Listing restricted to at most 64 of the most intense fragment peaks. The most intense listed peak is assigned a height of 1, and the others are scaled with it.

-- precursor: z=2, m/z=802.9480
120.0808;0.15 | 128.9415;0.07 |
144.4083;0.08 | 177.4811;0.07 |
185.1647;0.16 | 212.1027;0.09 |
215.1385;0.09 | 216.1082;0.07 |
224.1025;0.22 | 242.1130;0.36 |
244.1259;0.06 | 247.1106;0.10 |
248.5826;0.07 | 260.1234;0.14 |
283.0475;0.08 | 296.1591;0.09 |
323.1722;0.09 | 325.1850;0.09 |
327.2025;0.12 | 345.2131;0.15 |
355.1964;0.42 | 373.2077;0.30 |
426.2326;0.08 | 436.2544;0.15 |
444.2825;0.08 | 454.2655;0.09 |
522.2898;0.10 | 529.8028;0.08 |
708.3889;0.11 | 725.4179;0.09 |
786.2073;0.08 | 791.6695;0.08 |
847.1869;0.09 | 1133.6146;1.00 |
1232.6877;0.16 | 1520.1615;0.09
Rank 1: GTTLVPNLTSVLFDK
ID confidence: probable
Modified residues: none
Molecular formula: C73H121N17O23
Error: -0.4 ppm
Intensity explained: 63%
Bond coverage: 5 of 14
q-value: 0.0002
Taxon: Sparus aurata
Labelled peaks: 120.0808 -> imm F; 212.1027 -> PN internal; 215.1385 -> TL internal; 242.1130 -> b3-H2O; 244.1259 -> y2-H2O; 260.1234 -> b3; 325.1850 -> PNL internal; 345.2131 -> a4; 355.1964 -> b4-H2O; 373.2077 -> b4; 426.2326 -> PNLT internal; 454.2655 -> b5-H2O; 522.2898 -> y4; 708.3889 -> y6; 1133.6146 -> y10; 1232.6877 -> y11

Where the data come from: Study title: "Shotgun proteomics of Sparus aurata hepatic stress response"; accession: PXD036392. Source organism: Sparus aurata. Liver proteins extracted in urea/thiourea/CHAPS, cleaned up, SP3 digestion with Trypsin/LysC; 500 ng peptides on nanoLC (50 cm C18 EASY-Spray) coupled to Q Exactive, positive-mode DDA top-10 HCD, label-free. The sample: material: liver; trial: hypoxia; time: 48 h. Digestion protease: trypsin. The mass spectrometer was Q Exactive.